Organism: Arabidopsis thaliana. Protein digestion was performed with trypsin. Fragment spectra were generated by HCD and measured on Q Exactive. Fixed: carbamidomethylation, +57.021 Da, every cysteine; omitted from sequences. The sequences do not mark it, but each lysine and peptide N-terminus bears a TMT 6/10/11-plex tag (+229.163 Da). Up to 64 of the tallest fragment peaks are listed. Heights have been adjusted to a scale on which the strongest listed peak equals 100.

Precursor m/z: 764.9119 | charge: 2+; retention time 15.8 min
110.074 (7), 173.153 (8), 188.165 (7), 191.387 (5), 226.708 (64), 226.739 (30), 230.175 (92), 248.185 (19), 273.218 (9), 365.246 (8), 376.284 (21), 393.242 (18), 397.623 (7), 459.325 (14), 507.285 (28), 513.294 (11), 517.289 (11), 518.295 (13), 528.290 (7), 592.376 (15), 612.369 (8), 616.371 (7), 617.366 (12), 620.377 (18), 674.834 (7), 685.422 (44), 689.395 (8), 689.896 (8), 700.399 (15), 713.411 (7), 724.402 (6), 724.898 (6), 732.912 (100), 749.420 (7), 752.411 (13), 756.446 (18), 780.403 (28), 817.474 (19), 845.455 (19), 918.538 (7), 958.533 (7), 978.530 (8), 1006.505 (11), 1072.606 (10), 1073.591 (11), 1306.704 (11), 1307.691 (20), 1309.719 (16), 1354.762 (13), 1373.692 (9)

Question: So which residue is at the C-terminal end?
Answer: Residue: lysine (K).

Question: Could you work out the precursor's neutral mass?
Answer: The neutral mass is 1527.809 Da, from (m/z − 1.00728) × 2.

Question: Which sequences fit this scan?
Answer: YNLCPEM[Oxidation]K
Assignment confidence: 99%
Close rivals: none close

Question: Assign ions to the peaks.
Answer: 732.912 = p-CH4SO²⁺; 230.175 = intact tag; 685.422 = y4-CH4SO; 507.285 = b2; 780.403 = b4; 376.284 = y1; 845.455 = y5-CH4SO; 620.377 = b3; 393.242 = b1; 592.376 = a3; 459.325 = y2-CH4SO; 752.411 = a4; 1006.505 = b6; 365.246 = a1; 749.420 = y4; 958.533 = y6-CH4SO

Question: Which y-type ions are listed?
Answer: y1 and y4.

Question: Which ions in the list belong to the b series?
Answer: b1, b2, b3, b4 and b6.

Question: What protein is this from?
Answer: Sorbitol dehydrogenase (SDH, Q9FJ95), residues 120 to 127.

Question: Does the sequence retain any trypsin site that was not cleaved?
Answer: Missed cleavages: none.